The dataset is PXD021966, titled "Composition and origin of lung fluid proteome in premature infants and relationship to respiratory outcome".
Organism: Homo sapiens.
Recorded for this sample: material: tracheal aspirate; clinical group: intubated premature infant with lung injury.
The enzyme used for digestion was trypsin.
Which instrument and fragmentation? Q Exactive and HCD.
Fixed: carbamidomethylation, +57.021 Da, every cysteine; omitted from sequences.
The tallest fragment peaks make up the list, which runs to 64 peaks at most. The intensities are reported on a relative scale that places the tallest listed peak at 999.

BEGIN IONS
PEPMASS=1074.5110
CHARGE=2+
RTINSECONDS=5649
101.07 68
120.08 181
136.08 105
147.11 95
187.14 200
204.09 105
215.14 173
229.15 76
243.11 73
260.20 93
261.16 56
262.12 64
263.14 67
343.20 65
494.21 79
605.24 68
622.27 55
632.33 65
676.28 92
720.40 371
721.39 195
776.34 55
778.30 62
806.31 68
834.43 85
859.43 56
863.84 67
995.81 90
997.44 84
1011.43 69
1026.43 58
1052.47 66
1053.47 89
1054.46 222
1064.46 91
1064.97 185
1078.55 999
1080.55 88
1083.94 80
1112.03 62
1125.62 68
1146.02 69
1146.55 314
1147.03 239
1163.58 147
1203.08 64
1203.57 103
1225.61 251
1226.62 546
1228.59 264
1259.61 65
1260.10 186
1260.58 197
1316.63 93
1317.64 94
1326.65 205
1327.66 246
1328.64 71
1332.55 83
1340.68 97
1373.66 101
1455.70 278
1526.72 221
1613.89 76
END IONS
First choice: MTFNQAETFPFNPFDLTK
Posterior probability: 0.99
Modifications: none | Formula: C100H142N22O29S | Share of listed intensity explained: 35% | Source protein: Catalase (CAT, P04040) | Residues: 284-301 | Organism: Homo sapiens | Peptide ends: one end was not made by the enzyme
Ions assigned: imm Q = 101.07; imm F = 120.08; y1 = 147.11; b4 = 494.21; b5-17 = 605.24; b5 = 622.27; b6-17 = 676.28; y6 = 720.40; y7 = 834.43; b9-18 = 1052.47; y9 = 1078.55; y10 = 1225.61; y11 = 1326.65; y11 isotope = 1327.66; y12 = 1455.70